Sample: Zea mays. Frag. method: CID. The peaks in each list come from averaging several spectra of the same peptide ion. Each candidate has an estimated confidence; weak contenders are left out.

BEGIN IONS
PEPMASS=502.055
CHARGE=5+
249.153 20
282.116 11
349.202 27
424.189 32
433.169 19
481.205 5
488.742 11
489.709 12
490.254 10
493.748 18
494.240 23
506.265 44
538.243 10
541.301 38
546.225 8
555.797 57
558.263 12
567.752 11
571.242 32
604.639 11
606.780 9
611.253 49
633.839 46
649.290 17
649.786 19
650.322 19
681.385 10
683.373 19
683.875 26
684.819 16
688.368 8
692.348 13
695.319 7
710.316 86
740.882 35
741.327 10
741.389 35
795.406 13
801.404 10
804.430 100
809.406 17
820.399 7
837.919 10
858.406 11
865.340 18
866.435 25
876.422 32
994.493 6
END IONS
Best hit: YLGSHHHGHDVGVVQADRPAPTR (confidence 0.99)
Molecular formula: C108H164N38O32; Monoisotopic mass: 2505.2374 Da; Matched intensity: 50%; Backbone bonds with an ion: 12 of 22
Marked peaks: a2 = 249.153, internal GSH = 282.116, y6^2 = 349.202, y9^2 = 506.265, y5 = 541.301, y10^2 = 555.797, b5 = 558.263, b10^2 = 571.242, y17^3 = 604.639, y12^2 = 633.839, b12^2 = 649.290, b12^2 isotope = 649.786, y18^3 = 650.322, y13^2 = 683.373, y13^2 isotope = 683.875, b6 = 695.319, y14^2 = 740.882, y14^2 isotope = 741.389, y7-17 = 795.406, y15^2 = 809.406, y16^2 = 837.919, y8-17 = 866.435, y9-17 = 994.493